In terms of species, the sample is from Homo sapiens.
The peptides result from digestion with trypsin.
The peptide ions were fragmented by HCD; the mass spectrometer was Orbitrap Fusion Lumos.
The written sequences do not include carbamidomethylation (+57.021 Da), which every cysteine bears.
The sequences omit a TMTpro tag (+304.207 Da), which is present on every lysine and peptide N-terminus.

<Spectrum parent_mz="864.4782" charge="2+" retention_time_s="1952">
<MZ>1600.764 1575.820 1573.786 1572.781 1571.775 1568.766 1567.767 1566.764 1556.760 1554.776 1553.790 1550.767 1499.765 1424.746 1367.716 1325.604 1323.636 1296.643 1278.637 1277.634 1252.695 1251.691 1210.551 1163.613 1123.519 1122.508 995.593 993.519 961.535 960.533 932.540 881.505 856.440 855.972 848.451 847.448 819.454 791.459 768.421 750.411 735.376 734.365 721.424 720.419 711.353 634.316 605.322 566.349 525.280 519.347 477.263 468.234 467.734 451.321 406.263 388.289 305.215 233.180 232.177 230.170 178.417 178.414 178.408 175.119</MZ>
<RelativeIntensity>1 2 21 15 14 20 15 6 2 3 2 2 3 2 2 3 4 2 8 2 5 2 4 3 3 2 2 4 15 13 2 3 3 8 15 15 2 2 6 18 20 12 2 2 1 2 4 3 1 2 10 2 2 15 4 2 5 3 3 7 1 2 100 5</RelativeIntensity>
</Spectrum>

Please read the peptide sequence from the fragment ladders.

Since the precursor at m/z 864.4782 has charge 2+, its neutral mass is 1726.942 Da.

y ions, from the C-terminus, starting at water plus a proton (19.018):
y1 451.321: +432.303 = K(+304.21)
y2 566.349: +115.028 = D
y(n) 768.421: +202.072 = perhaps A + M, or D + S (order unknown)
y(n) 881.505: +113.084 = L/I
y(n) 1251.691: +370.186 = an unread stretch
Gap from the last y ion to MH+: 476.26 = perhaps D + G, after taking off the terminal +304.21 (order unknown)

b series, reading in from the N-terminus, initial value a proton (1.007):
b2 477.263: +476.256 = perhaps D + G, after taking off the terminal +304.21 (order unknown)
b(n) 605.322: +128.059 = perhaps Q, or A + G (order unknown)
b(n) 734.365: +129.043 = E
b(n) 847.448: +113.083 = L/I
b(n) 960.533: +113.085 = L/I
b(n) 1277.634: +317.101 = perhaps M + W (order unknown)
Gap between the last b ion and the whole peptide (MH+, less water): 432.30 = K(+304.21)

So far the sequence reads <476.256><128.059>ELL<202.072>DK, with masses in place of the unread parts. Read L as L or I.

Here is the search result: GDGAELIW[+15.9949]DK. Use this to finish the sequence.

[+304.2071]-GD accounts for the 476.256 gap (calc. 476.256).
GA accounts for the 128.059 gap (calc. 128.059).
W[+15.9949] accounts for the 202.072 gap (calc. 202.074).
Calculated mass 1726.939 Da; observed 1726.942 Da.

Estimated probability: 0.90
Marked peaks:
451.321,y1
566.349,y2
768.421,y3
881.505,y4
1251.691,y8
477.263,b2
605.322,b4
734.365,b5
847.448,b6
960.533,b7
1277.634,b9
750.411,y3-H2O
819.454,a6
932.540,a7
855.972,prec-NH3++
305.215,tag ion
848.451,b6 isotope
961.535,b7 isotope